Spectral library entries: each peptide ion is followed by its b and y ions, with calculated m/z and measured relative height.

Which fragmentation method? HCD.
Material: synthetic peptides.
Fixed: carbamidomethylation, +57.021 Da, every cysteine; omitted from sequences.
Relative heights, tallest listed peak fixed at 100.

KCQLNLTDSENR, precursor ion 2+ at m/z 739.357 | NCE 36
175.119 40 y1
289.133 30 b2
289.162 33 y2
505.237 93 y4
530.276 12 b4
620.263 20 y5
721.311 64 y6
834.395 47 y7
948.438 100 y8
1061.522 76 y9
1189.581 50 y10
1349.611 40 y11

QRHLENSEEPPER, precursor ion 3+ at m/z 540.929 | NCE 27
175.119 9 y1
249.637 33 y4^2+
268.159 6 b4^2+
332.680 22 b5^2+
389.701 24 b6^2+
401.214 11 y3
422.226 8 b3
433.217 20 b7^2+
479.217 5 y8^2+
497.739 26 b8^2+
498.267 100 y4
562.260 51 b9^2+
610.786 4 b10^2+
627.310 32 y5
664.353 8 b5
756.352 13 y6
778.395 5 b6
843.384 14 y7
957.427 19 y8
994.470 5 b8
1123.513 12 b9

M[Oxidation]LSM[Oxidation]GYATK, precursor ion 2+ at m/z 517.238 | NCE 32
147.113 22 y1
248.160 25 y2
261.127 35 b2
319.198 26 y3
343.663 1 y6^2+
348.159 7 b3
387.179 5 y7^2+
443.721 6 y8^2+
482.261 8 y4
539.282 31 y5
552.216 1 b5
686.318 21 y6
715.279 1 b6
773.350 100 y7
786.316 1 b7
886.434 16 y8

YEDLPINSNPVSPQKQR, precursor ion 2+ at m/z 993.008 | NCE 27
175.119 8 y1
293.113 8 b2
408.140 50 b3
521.224 8 b4
656.384 33 y5
732.900 100 y13^2+
743.416 25 y6
789.442 67 y14^2+
846.955 17 y15^2+
939.537 58 y8
1053.580 17 y9
1140.612 17 y10
1254.655 17 y11
1464.792 42 y13

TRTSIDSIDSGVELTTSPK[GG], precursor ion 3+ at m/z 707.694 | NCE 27
261.156 17 y1
358.208 100 y2
359.204 10 b3
381.193 2 b7^2+
445.241 23 y3
446.236 4 b4
495.249 5 b9^2+
538.765 3 b10^2+
546.288 6 y4
559.320 4 b5
567.275 4 b11^2+
616.810 4 b12^2+
647.336 11 y5
674.347 10 b6
681.331 10 b13^2+
737.873 4 b14^2+
760.420 9 y6
761.379 22 b7
788.397 4 b15^2+
874.463 12 b8
889.463 14 y7
932.463 2 y17^2+
988.531 3 y8
989.490 13 b9
1045.552 4 y9
1076.522 4 b10
1132.584 4 y10
1133.543 23 b11
1232.612 7 b12
1247.611 5 y11
1361.654 8 b13
1474.738 2 b14

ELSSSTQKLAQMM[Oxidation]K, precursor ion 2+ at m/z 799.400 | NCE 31
147.113 35 y1
243.134 53 b2
294.148 59 y2
330.166 12 b3
425.189 59 y3
547.788 6 y9^2+
553.247 29 y4
591.305 18 y10^2+
624.284 47 y5
634.820 29 y11^2+
678.336 100 y12^2+
733.336 12 b7
734.879 24 y13^2+
737.368 41 y6
861.431 6 b8
865.463 41 y7
974.515 29 b9
993.522 24 y8
1045.552 29 b10
1094.570 29 y9
1173.611 18 b11
1181.602 24 y10
1268.634 24 y11
1304.651 12 b12
1355.666 41 y12

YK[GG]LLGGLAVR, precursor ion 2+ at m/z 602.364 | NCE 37
175.119 11 y1
274.187 2 y2
345.224 3 y3
406.208 8 b2
458.309 2 y4
515.330 7 y5
519.293 12 b3
520.832 3 y9^2+
572.352 50 y6
632.377 1 b4
685.436 65 y7
798.520 100 y8
1040.657 6 y9

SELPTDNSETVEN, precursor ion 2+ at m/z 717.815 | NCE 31
217.082 100 b2
330.166 15 b3
757.336 3 b7
844.368 2 b8
973.411 4 b9
1105.464 7 y10

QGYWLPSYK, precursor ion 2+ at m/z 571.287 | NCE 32
147.113 10 y1
186.087 7 b2
310.176 16 y2
349.151 10 b3
397.208 12 y3
494.261 100 y4
607.345 30 y5
648.314 1 b5
793.424 15 y6
956.488 8 y7
1013.509 5 y8

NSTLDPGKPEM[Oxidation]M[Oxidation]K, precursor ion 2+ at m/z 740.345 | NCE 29
147.113 1 y1
202.082 25 b2
294.148 5 y2
303.130 17 b3
416.214 6 b4
441.184 5 y3
475.228 26 y8^2+
531.241 37 b5
532.741 6 y9^2+
589.283 6 y10^2+
639.807 11 y11^2+
667.279 34 y5
683.323 7 y12^2+
685.315 1 b7
795.374 3 y6
813.410 2 b8
852.395 4 y7
949.448 100 y8
1064.475 20 y9
1177.559 9 y10
1278.607 2 y11

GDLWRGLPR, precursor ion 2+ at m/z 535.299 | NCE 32
175.119 6 y1
272.172 6 y2
286.140 2 b3
392.732 2 y6^2+
442.277 11 y4
449.275 100 y7^2+
628.320 2 b5
685.342 1 b6
798.426 6 b7
895.478 1 b8

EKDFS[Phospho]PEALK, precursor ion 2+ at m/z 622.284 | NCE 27
147.113 49 y1
258.145 10 b2
260.197 22 y2
331.234 27 y3
373.172 17 b3
460.277 3 y4
520.240 8 b4
557.329 100 y5
557.763 37 y9^2+
724.328 33 y6
871.396 26 y7
913.334 5 b7
984.371 9 b8
986.423 85 y8
1097.455 16 b9